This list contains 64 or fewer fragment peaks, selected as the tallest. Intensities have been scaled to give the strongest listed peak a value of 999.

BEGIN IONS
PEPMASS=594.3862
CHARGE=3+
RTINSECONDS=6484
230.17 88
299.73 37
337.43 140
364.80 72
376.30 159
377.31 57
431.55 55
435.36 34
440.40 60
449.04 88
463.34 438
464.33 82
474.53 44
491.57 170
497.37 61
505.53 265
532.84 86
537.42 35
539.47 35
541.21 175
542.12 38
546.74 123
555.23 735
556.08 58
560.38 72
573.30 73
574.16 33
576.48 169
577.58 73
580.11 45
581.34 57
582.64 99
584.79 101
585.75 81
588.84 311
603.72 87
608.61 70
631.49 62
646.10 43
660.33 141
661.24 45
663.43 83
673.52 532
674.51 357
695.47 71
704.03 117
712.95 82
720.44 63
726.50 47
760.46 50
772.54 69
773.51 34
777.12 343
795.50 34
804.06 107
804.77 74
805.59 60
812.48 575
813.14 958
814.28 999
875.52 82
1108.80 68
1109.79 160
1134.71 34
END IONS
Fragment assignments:
- 376.30: y(1) +K[TMT6plex]
- 463.34: y(2) +S
- 576.48: y(3) +L
- 673.52: y(4) +P
- 337.43: y(4)^2
- 772.54: y(5) +V
- 299.73: b(3)^2 +[TMT6plex]-LVR
- 695.47: b(4) +P
- 449.04: b(6)^2 +NS
- 505.53: b(7)^2 +I
- 1108.80: b(8) +V
- 555.23: b(8)^2
- 603.72: b(9)^2 +P
- 660.33: b(10)^2 +L
- 581.34: b(3)-NH3
- 588.84: parent-H2O^3
- 377.31: y(1) 13C
- 464.33: y(2) 13C
- 577.58: y(3) 13C
- 773.51: y(5) 13C
Potential peptides:
1. [TMT6plex]-LVRPNSIVPLSK[TMT6plex], probability 99%
Protein match: KAT8 regulatory NSL complex subunit 1 (KANSL1, Q7Z3B3)
Taxon: Homo sapiens
Observed mass: 1780.137 Da
Order not fixed by the main ion series: L1-R3, N5-S6

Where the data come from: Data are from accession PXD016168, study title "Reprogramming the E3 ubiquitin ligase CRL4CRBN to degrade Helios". Biological source: Homo sapiens. The peptides come from proteins digested with trypsin. Instrument = Orbitrap Fusion Lumos; fragmentation = CID. Low-resolution MS/MS; allow 0.5 m/z on fragment masses.